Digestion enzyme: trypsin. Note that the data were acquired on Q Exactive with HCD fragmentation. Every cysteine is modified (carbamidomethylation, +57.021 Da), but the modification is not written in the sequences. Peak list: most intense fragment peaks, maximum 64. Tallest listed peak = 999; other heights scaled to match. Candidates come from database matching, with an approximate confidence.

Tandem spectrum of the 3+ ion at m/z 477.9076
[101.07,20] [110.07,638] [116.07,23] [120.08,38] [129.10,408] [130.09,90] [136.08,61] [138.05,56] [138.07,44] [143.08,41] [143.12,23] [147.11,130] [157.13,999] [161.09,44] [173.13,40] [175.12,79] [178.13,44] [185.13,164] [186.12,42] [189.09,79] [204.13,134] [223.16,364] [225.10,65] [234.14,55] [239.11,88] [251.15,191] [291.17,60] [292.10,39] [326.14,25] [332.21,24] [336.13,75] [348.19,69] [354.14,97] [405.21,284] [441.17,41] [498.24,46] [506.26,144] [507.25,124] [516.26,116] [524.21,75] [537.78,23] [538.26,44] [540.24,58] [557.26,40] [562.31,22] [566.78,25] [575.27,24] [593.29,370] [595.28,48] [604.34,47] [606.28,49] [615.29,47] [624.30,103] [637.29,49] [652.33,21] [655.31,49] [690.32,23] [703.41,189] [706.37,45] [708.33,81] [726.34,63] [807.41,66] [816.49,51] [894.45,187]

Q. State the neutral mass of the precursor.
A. Result 1430.701 Da; calc: (m/z − 1.00728) × 3.

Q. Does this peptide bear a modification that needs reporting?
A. No.

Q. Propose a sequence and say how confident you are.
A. ALDTHSTISTGGSGK
Certainty: 0.99

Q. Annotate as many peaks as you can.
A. 147.11 [y1]; 204.13 [y2]; 291.17 [y3]; 348.19 [y4]; 405.21 [y5]; 506.26 [y6]; 593.29 [y7]; 706.37 [y8]; 807.41 [y9]; 894.45 [y10]; 516.26 [y11++]; 566.78 [y12++]; 624.30 [y13++]; 185.13 [b2]; 538.26 [b5]; 726.34 [b7]; 129.10 [y1-H2O]; 130.09 [y1-NH3]; 186.12 [y2-H2O]; 575.27 [y7-H2O]; 507.25 [y11-H2O++]; 615.29 [y13-H2O++]; 708.33 [b7-H2O]; 157.13 [a2]; 161.09 [internal ST-CO]; 189.09 [internal ST]; 225.10 [internal HS]; 239.11 [internal TH]; 326.14 [internal THS]; 336.13 [internal DTH-H2O]; 354.14 [internal DTH]; 441.17 [internal DTHS]; 110.07 [imm H]

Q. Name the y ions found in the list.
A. y1, y2, y3, y4, y5, y6, y7, y8, y9, y10, y11, y12 and y13.

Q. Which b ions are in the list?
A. b2, b5 and b7.